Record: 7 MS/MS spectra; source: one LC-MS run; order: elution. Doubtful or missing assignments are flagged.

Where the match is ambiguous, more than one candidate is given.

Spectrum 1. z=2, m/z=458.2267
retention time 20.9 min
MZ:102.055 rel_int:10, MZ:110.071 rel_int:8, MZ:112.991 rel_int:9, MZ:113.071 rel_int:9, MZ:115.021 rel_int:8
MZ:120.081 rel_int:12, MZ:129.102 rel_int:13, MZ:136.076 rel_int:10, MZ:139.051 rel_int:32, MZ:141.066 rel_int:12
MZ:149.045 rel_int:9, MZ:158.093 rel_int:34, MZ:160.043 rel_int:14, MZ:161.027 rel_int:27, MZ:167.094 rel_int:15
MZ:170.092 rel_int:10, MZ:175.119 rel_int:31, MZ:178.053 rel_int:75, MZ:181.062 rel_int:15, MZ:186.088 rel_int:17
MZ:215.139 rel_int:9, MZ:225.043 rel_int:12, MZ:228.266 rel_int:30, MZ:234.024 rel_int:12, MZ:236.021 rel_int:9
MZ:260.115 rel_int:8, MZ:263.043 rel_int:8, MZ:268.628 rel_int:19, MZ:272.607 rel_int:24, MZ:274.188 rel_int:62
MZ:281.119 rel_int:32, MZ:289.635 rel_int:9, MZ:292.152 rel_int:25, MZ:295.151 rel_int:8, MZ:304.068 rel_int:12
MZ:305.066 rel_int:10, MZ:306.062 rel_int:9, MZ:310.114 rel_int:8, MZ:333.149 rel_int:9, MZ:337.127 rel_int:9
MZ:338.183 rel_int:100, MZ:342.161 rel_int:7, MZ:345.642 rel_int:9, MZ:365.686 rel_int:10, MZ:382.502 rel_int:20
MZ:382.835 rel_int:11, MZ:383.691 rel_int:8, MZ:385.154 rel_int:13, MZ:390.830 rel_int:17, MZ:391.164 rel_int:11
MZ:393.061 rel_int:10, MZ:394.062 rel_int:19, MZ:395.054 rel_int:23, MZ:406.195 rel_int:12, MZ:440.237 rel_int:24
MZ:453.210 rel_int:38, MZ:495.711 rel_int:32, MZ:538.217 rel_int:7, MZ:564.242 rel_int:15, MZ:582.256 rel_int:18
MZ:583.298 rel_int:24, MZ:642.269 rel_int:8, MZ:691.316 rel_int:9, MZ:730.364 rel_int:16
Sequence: not identified
Precursor neutral mass: 914.439 Da

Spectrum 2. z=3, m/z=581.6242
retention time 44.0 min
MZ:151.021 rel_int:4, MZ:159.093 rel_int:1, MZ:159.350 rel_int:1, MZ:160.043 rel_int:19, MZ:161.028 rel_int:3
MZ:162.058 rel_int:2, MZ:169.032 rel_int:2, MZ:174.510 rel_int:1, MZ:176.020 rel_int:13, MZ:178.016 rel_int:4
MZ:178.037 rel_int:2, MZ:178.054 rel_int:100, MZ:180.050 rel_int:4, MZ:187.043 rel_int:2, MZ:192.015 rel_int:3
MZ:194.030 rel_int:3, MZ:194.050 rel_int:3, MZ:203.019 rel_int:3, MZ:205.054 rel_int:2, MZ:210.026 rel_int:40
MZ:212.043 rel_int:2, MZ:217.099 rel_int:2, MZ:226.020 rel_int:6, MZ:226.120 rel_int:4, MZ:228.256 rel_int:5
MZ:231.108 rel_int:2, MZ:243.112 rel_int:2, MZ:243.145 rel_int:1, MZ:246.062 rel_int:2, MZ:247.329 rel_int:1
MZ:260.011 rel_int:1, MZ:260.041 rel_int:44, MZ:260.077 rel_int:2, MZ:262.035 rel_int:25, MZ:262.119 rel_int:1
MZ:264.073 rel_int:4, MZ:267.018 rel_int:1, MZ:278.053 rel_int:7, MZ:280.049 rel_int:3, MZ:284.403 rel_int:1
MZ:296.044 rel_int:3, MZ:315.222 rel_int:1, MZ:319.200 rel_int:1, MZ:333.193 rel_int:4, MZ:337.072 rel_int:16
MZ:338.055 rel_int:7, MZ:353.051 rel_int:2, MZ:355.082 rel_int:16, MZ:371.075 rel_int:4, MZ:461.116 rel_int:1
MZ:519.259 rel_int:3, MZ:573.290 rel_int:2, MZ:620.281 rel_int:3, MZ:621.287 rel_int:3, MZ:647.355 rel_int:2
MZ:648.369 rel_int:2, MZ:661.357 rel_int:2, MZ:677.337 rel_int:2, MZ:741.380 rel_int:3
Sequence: FNKLGDQEYKGEWK at M+1 [low, 50%]; alternatively something else [low, 50%]
Precursor neutral mass: 1741.851 Da (M+1 peak)
Marked peaks: 333.193 is y2, 519.259 is y4, 620.281 is y10(2+), 647.355 is y5, 243.145 is b4-H2O(2+), 262.119 is b2, 159.093 is immonium W

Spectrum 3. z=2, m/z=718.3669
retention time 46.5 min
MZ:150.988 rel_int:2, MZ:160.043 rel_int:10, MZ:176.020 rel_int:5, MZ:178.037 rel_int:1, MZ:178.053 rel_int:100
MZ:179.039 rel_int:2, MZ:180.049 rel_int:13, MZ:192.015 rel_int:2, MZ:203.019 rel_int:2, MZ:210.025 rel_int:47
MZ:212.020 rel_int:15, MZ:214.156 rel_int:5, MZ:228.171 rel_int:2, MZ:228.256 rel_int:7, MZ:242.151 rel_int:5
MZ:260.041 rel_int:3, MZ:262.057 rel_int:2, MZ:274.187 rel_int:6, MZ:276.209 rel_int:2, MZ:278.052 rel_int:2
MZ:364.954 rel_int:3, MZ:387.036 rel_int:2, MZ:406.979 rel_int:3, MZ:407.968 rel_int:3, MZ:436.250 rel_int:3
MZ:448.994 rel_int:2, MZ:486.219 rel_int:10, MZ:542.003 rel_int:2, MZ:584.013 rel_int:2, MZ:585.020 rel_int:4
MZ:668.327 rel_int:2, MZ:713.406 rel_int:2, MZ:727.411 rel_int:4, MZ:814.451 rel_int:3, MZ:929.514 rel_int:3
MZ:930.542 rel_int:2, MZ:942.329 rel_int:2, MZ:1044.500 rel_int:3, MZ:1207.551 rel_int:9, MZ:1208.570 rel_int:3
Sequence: VKYDDSPQLDVR at M+1 [high, 85%]; alternatively something else [very low, 15%]
Precursor neutral mass: 1434.719 Da (M+1 peak)
Marked peaks: 1207.551 is y10, 274.187 is y2, 727.411 is y6, 814.451 is y7, 1044.500 is y9, 228.171 is b2, 668.327 is y11(2+)

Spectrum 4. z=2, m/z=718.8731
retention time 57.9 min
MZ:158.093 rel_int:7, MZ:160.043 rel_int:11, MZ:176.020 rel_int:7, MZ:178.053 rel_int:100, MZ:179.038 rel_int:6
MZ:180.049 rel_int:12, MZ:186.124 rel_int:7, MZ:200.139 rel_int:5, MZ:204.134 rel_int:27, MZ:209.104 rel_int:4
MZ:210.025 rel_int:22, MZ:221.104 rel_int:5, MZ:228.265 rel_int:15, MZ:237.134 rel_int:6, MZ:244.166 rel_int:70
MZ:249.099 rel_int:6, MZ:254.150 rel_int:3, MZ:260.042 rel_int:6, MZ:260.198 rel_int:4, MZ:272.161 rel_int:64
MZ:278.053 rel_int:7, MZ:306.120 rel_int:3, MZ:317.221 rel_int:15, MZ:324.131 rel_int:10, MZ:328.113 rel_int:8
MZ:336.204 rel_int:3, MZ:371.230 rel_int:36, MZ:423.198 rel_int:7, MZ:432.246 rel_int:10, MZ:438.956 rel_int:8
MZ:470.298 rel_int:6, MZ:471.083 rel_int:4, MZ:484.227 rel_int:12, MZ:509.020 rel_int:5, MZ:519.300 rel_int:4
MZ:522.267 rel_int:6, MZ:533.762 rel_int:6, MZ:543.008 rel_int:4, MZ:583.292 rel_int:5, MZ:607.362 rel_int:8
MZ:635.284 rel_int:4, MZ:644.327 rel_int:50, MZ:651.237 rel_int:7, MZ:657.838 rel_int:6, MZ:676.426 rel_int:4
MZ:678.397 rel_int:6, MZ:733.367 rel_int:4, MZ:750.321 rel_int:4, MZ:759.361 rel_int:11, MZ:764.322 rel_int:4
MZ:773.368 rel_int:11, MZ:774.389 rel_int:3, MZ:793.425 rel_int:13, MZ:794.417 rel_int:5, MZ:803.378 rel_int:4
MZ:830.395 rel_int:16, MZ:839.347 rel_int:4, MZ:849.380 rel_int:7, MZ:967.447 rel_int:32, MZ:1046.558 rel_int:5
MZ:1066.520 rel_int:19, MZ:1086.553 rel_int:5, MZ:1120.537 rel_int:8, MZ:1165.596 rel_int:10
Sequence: [Carbamidomethyl]-TLVVHADPDDLGK [moderate, 65%]; alternatively something else [very low, 35%]
Precursor neutral mass: 1435.732 Da
Marked peaks: 244.166 is a2, 272.161 is b2, 644.327 is y6, 371.230 is b3, 967.447 is y9, 204.134 is y2, 1066.520 is y10, 830.395 is y8, 317.221 is y3, 793.425 is b7, 484.227 is y9(2+), 759.361 is y7, 324.131 is internal-HAD, 1165.596 is y11, 432.246 is y4, 607.362 is b5, 1120.537 is b10, 328.113 is internal-DPD, 186.124 is y2-H2O, 423.198 is internal-VHAD, 237.134 is internal-VH, 470.298 is b4, 533.762 is y10(2+), 678.397 is b6, 583.292 is y11(2+), 209.104 is internal-HA, 336.204 is internal-VVH, 254.150 is b2-H2O

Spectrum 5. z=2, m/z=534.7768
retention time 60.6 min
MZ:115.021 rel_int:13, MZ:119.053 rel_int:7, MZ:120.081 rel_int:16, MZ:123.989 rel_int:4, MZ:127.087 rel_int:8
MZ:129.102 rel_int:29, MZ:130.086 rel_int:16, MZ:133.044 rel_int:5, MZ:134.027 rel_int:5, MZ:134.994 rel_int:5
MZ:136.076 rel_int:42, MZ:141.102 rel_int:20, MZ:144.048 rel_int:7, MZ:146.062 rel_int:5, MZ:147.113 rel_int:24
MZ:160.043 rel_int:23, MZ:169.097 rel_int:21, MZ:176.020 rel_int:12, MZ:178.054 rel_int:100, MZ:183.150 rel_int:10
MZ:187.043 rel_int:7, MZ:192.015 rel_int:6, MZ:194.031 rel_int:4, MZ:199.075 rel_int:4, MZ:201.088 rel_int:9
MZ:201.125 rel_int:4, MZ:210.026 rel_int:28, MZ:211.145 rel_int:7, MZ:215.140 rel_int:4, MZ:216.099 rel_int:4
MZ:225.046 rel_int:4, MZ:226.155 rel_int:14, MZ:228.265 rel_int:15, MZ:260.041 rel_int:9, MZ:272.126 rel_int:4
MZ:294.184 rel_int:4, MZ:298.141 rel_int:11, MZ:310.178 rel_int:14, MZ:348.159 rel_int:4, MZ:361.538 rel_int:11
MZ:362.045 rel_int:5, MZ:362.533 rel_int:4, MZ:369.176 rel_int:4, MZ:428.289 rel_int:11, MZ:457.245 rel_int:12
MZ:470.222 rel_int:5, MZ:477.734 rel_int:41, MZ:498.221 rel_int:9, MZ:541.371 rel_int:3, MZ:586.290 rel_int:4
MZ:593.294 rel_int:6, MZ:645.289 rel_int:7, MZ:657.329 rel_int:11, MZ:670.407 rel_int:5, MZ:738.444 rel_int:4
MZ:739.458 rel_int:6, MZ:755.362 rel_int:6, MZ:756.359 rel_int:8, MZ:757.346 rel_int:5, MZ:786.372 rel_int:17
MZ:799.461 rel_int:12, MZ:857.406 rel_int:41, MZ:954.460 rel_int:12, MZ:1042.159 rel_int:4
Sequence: LPAEAEFYK at M+1 [very high, 99%]
Precursor neutral mass: 1067.539 Da (M+1 peak)
Marked peaks: 136.076 is immonium Y, 477.734 is y8(2+), 857.406 is y7, 129.102 is y1-H2O, 147.113 is y1, 786.372 is y6, 120.081 is immonium F, 130.086 is y1-NH3, 310.178 is y2, 457.245 is y3, 954.460 is y8, 657.329 is y5, 298.141 is internal-PAE, 183.150 is a2, 498.221 is internal-PAEAE, 211.145 is b2, 645.289 is internal-PAEAEF, 593.294 is b6-H2O, 586.290 is y4, 369.176 is internal-PAEA, 272.126 is internal-AEA, 348.159 is internal-AEF

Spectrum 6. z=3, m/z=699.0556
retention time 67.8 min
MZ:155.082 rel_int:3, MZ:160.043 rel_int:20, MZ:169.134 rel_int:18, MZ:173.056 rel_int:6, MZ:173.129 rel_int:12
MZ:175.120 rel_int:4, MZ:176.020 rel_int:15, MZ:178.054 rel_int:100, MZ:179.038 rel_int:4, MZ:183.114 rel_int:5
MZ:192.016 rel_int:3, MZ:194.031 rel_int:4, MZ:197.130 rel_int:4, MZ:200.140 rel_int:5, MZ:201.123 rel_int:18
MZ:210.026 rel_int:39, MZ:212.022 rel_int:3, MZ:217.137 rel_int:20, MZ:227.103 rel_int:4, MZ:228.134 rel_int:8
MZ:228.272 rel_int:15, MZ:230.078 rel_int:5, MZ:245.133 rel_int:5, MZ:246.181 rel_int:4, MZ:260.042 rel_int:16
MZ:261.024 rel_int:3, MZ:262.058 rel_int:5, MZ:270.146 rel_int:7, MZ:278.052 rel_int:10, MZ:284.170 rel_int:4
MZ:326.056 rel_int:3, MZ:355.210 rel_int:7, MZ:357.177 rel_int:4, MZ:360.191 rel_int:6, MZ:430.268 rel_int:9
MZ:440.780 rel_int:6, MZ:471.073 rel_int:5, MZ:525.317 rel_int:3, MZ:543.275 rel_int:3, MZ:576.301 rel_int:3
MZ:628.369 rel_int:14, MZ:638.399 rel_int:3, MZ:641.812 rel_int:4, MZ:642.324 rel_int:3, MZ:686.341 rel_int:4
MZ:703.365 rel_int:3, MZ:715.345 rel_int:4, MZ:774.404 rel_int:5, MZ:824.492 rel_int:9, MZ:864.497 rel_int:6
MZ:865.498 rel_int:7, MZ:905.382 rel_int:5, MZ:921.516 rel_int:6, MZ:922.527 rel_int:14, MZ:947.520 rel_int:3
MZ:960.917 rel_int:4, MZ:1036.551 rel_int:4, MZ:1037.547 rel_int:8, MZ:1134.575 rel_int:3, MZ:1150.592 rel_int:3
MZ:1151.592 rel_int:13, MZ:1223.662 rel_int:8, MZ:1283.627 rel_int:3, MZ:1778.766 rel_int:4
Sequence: VTSLNLDKPNSTPVPTPSVK at M+1 [high, 90%]
Precursor neutral mass: 2094.145 Da (M+1 peak)
Marked peaks: 201.123 is b2, 628.369 is b6, 1151.592 is b11-H2O, 173.129 is a2, 824.492 is y8, 430.268 is y4, 1223.662 is y12, 270.146 is b3-H2O, 183.114 is b2-H2O, 246.181 is y2, 947.520 is y18(2+), 576.301 is b11-H2O(2+)

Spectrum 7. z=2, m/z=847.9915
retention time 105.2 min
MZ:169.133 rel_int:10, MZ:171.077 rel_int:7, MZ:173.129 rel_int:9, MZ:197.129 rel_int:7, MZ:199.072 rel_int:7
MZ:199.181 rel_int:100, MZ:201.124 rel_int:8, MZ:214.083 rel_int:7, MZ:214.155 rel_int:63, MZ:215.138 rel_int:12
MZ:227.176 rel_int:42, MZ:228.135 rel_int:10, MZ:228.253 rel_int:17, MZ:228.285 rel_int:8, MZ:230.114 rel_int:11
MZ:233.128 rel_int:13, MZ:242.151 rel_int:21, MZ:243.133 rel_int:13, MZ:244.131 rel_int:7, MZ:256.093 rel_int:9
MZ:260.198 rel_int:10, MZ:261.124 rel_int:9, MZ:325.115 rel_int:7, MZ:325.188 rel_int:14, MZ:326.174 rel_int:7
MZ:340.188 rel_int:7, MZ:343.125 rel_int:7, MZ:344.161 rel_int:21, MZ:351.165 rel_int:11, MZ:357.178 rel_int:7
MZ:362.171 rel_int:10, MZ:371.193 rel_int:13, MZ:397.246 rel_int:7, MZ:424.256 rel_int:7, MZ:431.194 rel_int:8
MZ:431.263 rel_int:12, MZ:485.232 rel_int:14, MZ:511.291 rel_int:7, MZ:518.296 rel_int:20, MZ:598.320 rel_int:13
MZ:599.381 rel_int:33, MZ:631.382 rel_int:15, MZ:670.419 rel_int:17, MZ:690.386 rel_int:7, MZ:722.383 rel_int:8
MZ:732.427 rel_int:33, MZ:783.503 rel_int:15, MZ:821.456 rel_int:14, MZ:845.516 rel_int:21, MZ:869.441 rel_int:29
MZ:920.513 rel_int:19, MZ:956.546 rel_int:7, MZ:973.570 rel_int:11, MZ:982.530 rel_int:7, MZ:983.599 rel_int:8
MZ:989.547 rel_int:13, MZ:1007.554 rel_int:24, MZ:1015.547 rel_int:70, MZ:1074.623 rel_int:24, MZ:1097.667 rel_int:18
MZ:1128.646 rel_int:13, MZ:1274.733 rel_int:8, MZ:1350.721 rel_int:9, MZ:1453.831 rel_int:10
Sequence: [Carbamidomethyl]-AIENINSIIAPELLK [moderate, 75%]; alternatively something else [very low, 25%]
Precursor neutral mass: 1693.968 Da
Marked peaks: 214.155 is a2, 599.381 is y5, 1007.554 is b9-H2O, 242.151 is b2, 1097.667 is y10, 670.419 is y6, 783.503 is y7, 485.232 is b4, 371.193 is b3, 598.320 is b5, 1453.831 is y13, 260.198 is y2, 983.599 is y9, 340.188 is internal-PEL, 357.178 is internal-IEN

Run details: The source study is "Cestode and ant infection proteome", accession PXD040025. Source organism: Temnothorax nylanderi. Haemolymph in ammonium bicarbonate, reduced (DTT), alkylated (iodoacetamide), LysC/trypsin digested, C18 StageTip; nanoLC 50 cm C18, 90 min gradient, Orbitrap Exploris 480 Top20 DDA with HCD. Enzyme used for proteolysis: trypsin. Fragmentation type: HCD.